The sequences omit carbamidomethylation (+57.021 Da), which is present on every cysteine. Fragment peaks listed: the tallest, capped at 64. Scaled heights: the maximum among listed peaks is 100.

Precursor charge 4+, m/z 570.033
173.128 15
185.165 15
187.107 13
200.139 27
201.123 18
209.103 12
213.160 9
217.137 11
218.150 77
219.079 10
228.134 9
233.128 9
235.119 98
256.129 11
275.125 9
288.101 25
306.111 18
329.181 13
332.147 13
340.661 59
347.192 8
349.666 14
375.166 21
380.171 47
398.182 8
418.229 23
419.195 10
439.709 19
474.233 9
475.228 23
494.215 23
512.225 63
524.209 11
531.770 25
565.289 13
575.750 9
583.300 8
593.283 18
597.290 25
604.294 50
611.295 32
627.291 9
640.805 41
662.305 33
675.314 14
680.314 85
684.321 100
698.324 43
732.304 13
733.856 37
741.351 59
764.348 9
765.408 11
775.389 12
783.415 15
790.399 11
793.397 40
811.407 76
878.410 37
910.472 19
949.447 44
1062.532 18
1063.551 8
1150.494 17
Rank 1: HPYNVSLVSSMIAHHGEAEAK 99%
Elemental formula: C99H153N29O31S; Calculated monoisotopic mass: 2276.1008 Da; Share of listed intensity explained: 88%; Backbone bonds with an ion: 17 of 20; Source protein: Iron(III) ABC transporter, periplasmic iron-compound-binding protein (fbpA, B6EL20); Organism: Aliivibrio salmonicida; Precursor neutral mass: 2276.103 Da; Residues the ladder does not order: H1-P2, G16-E17, A20-K21
Assignments:
173.128 15 ?
185.165 15 int. LV-CO
187.107 13 int. VS
200.139 27 y2-H2O
201.123 18 y2-NH3
209.103 12 int. AH
213.160 9 int. LV
217.137 11 ?
218.150 77 y2
219.079 10 int. SM
228.134 9 ?
233.128 9 ?
235.119 98 b2
256.129 11 ?
275.125 9 int. HH
288.101 25 int. SSM-H2O
306.111 18 int. SSM
329.181 13 y3-H2O
332.147 13 int. HHG
340.661 59 b6-H2O(2+)
347.192 8 y3
349.666 14 b6(2+)
375.166 21 int. PYN
380.171 47 b3-H2O
398.182 8 b3
418.229 23 y4
419.195 10 int. SSMI
439.709 19 y8(2+)
474.233 9 int. PYNV
475.228 23 y9(2+)
494.215 23 b4-H2O
512.225 63 b4
524.209 11 ?
531.770 25 y10(2+)
565.289 13 ?
575.750 9 ?
583.300 8 a5
593.283 18 b5-H2O
597.290 25 y11(2+)
604.294 50 y6
611.295 32 b5
627.291 9 ?
640.805 41 y12(2+)
662.305 33 ?
675.314 14 y13-H2O(2+)
680.314 85 b6-H2O
684.321 100 y13(2+)
698.324 43 b6
732.304 13 ?
733.856 37 y14(2+)
741.351 59 y7
764.348 9 ?
765.408 11 ?
775.389 12 ?
783.415 15 a7
790.399 11 y15(2+)
793.397 40 b7-H2O
811.407 76 b7
878.410 37 y8
910.472 19 b8
949.447 44 y9
1062.532 18 y10
1063.551 8 ?
1150.494 17 ?

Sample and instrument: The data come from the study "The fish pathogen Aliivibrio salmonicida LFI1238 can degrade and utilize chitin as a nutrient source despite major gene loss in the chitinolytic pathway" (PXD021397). Biological source: Aliivibrio salmonicida LFI1238. Cultures in minimal medium with 1% beta-chitin harvested at mid-exponential phase; supernatant, pellet and chitin-bound fractions; BugBuster lysis, TCA precipitation, short SDS-gel cleanup, in-gel trypsin digestion, C18 ZipTip; label-free LC-MS/MS on Q Exactive. Experimental condition: strain: LFI1238; medium: minimal medium with 1% beta-chitin as sole carbon source; time: mid-exponential phase. Proteins were cut into peptides with trypsin. Mass spectrometer Q Exactive, fragmentation HCD.